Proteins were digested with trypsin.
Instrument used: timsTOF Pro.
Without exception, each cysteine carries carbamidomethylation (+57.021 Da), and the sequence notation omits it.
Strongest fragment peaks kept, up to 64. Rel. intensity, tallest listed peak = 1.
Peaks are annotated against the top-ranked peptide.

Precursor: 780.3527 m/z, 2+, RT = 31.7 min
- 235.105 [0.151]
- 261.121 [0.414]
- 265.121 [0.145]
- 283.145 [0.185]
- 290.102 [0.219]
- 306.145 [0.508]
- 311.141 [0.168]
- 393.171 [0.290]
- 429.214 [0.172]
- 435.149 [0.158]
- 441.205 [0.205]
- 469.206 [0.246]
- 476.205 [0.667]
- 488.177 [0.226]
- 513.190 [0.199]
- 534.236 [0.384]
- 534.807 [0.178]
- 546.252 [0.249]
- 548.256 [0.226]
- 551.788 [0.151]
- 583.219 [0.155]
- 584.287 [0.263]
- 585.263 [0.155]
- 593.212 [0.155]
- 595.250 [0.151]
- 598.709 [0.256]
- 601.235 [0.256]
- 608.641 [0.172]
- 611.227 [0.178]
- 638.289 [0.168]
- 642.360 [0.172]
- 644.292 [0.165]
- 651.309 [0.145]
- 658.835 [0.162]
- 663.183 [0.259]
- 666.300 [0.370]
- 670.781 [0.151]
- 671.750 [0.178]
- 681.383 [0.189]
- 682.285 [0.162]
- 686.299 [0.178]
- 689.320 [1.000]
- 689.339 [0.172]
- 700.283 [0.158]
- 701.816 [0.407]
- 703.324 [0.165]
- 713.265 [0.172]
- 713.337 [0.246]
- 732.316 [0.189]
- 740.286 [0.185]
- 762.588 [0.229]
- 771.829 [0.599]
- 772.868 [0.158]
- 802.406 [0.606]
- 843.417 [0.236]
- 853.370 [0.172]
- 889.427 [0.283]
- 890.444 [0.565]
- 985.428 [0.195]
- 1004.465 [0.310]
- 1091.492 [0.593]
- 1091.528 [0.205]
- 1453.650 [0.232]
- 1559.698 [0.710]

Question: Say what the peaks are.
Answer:
306.145: b3+
469.206: b4+
476.205: y4+
546.252: y10++
689.320: y6+
740.286: b7-H2O+
771.829: precursor-NH3++
802.406: y7+
853.370: b8-H2O+
889.427: y8+
985.428: b9+
1004.465: y9+
1091.492: y10+
1559.698: precursor+

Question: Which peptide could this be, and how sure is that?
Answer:
1. SAFYSDSINVDDAR (0.99)

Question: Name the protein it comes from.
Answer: Citrate synthase (CCNA_01983, A0A0H3C985), residues 142 to 155.

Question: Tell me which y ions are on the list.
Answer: y4, y6, y7, y8, y9 and y10.